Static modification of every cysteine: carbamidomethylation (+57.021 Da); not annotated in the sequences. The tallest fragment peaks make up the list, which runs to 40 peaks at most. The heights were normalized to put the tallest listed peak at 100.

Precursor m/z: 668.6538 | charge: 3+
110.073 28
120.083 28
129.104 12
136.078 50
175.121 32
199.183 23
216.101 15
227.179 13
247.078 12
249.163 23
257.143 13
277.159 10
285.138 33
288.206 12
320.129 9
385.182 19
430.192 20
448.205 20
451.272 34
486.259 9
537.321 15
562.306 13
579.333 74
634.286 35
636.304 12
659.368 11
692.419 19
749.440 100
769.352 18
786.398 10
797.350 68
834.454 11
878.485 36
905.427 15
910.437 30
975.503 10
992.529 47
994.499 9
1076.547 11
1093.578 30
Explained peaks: y1 +R (175.121), y2 +L (288.206), y3 +Y (451.272), y4 +Q (579.333), y5 +I (692.419), y6 +G (749.440), y7 +E (878.485), y8 +N (992.529), y9 +T (1093.578), b2 +HF (285.138), b3 +Y (448.205), b4 +W (634.286), b5 +Y (797.350), b6 +L (910.437), y4-NH3 (562.306), y8-NH3 (975.503), y9-NH3 (1076.547), b3-H2O (430.192), a2 (257.143), a5 (769.352), int(TN) (216.101), int(YL-CO) (249.163), int(YL) (277.159), imm(H) (110.073), imm(F) (120.083), imm(Y) (136.078)
Call: HFYWYLTNEGIQYLR as its M+1 isotope [very likely]
Formula: C97H131N23O24 | Share of listed intensity explained: 82% | Bonds covered: 13 of 14 | Protein match: Small ribosomal subunit protein eS10 (RPS10, P46783) | Residues: 66-80 | Protein's organism: Homo sapiens | Neutral mass: 2002.940 Da (M+1 peak)

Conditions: Organism: Homo sapiens. The proteins were cleaved with trypsin. The fragmentation method was HCD.